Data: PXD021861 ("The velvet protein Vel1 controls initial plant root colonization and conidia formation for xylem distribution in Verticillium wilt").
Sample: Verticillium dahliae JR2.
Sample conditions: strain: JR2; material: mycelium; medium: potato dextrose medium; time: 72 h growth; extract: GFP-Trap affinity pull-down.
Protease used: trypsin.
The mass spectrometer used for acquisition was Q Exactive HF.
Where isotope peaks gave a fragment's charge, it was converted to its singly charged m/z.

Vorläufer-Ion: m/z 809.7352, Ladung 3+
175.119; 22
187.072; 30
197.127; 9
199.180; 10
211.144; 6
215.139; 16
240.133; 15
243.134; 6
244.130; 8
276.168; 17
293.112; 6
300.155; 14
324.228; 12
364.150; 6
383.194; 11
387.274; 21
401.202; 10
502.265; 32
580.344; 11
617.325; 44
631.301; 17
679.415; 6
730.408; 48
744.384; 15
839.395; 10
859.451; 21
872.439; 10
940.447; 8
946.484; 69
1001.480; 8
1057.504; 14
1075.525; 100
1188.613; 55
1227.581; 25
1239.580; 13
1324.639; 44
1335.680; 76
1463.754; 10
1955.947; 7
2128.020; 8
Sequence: GEITAAEYEKFIESEIDDVIR
Confidence in the match: 0.99
Formula: C107H167N25O39 | Matched intensity: 74% | Source protein: 5-methyltetrahydropteroyltriglutamate--homocysteine S-methyltransferase (BJF96_g7492, A0A2J8FR33) | Protein's organism: Verticillium dahliae | Measured neutral mass: 2426.184 Da | Order taken from the database: G1-E2, A6-E9, V19-I20
Assigned peaks:
mz,ion
1075.525,y9
1335.680,y11
946.484,y8
1188.613,y10
730.408,y6
617.325,y5
187.072,b2
175.119,y1
859.451,y7
387.274,y3
276.168,int KF
215.139,int IT
1057.504,y9-H2O
300.155,b3
1239.580,b11
383.194,b4-H2O
1463.754,y12
401.202,b4
197.127,int IT-H2O
244.130,int TAA
2128.020,y18
1955.947,y16
293.112,int EY
243.134,int EI
364.150,int AEY